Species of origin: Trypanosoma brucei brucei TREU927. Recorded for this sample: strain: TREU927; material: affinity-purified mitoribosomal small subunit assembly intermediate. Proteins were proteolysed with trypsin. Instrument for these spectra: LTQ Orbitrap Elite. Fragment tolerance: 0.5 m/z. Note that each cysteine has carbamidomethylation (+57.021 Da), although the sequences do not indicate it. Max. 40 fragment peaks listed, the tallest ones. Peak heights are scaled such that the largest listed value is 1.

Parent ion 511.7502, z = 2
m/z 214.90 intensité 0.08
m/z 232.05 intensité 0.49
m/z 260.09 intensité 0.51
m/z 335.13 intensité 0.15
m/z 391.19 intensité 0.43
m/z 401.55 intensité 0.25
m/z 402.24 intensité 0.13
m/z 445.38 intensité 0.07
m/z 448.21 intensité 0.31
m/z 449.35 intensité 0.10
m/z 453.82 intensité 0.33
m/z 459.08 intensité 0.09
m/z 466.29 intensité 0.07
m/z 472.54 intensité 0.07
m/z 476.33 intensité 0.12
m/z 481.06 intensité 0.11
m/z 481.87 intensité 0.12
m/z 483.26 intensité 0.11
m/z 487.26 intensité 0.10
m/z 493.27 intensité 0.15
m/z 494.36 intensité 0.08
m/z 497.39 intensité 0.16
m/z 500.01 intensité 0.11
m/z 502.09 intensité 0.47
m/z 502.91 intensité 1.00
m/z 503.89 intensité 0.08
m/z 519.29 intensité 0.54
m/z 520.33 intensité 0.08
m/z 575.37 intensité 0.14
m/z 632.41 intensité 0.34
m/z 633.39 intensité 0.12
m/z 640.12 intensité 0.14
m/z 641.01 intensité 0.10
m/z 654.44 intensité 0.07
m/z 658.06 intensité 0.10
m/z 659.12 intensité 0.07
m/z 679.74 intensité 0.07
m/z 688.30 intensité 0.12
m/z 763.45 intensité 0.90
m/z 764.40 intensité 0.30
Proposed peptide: CVMLALCR 99%
Modifications: only the fixed ones; Theoretical neutral mass: 1021.4871 Da; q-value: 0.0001; Measured neutral mass: 1021.486 Da
Peak assignments: 232.05 is a2 | 260.09 is b2 | 335.13 is y2 | 391.19 is b3 | 448.21 is y3 | 449.35 is y3 13C | 502.91 is precursor-H2O 2+ | 519.29 is y4 | 520.33 is y4 13C | 575.37 is b5 | 632.41 is y5 | 633.39 is y5 13C | 688.30 is b6 | 763.45 is y6 | 764.40 is y6 13C